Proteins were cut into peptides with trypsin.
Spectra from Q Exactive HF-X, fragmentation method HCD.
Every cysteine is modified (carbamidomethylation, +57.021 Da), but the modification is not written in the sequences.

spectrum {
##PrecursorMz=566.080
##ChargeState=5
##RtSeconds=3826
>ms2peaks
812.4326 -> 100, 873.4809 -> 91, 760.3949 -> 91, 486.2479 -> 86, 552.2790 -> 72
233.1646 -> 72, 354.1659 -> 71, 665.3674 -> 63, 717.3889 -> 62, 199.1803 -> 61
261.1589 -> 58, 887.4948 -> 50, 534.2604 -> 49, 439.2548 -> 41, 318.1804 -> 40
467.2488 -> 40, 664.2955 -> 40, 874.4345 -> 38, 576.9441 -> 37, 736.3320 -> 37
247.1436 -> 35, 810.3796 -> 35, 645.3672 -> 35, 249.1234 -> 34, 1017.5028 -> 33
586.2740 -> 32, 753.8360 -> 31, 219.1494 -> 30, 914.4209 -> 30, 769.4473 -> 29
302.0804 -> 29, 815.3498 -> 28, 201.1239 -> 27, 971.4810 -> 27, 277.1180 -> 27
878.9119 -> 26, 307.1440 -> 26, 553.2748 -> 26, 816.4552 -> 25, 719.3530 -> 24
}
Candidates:
#1 FEYIHGHVEHQELHVPPLDELCK | 0.90
Modified residues: only the fixed ones; Elemental formula: C128H188N34O37S; Calculated mass: 2825.3595 Da; Bonds covered: 9 of 22; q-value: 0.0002; Observed mass: 2825.364 Da; Stretches of unproven order: F1-E2, Y3-I4, H5-E12, P17-L18, D19-L21, C22-K23
Explained peaks:
249.12	a2
277.12	b2
307.14	y2
486.25	y8^2+
553.27	b4
586.27	b14^3+
664.30	y5
753.84	b12^2+
810.38	b13^2+
874.43	y7
878.91	b14^2+
971.48	y8